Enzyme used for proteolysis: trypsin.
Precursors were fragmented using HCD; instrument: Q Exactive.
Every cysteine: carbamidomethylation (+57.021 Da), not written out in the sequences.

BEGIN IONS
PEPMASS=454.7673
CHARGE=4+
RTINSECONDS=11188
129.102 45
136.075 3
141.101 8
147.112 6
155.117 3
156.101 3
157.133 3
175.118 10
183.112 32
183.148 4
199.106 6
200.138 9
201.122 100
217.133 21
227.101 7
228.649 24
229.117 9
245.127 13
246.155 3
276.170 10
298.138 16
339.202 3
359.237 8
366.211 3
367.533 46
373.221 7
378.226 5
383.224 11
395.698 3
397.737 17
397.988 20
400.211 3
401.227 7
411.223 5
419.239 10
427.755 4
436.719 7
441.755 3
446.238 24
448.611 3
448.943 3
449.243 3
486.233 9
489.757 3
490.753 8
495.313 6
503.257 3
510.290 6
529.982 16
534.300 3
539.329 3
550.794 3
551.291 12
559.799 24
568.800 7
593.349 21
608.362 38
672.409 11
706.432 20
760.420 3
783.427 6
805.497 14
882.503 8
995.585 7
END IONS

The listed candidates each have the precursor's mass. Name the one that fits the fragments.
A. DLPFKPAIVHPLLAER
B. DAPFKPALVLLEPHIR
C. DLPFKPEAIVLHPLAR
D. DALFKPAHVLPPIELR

C - DLPFKPEAIVLHPLAR. Count the b and y ions that match: 8 for A, 2 for B, 13 for C and 2 for D.

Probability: 0.99
Peak annotations:
  175.118 y1
  246.155 y2
  359.237 y3
  228.649 y4 2+
  593.349 y5
  706.432 y6
  805.497 y7
  495.313 y9 2+
  608.362 y11 2+
  672.409 y12 2+
  448.611 y12 3+
  529.982 y14 3+
  397.737 y14 4+
  229.117 b2
  201.122 a2
  298.138 internal-PEA
  373.221 internal-PFK
  411.223 internal-PEAI
  419.239 internal-HPLA
  510.290 internal-PEAIV
  397.988 y14 4+ isotope
  448.943 y12 3+ isotope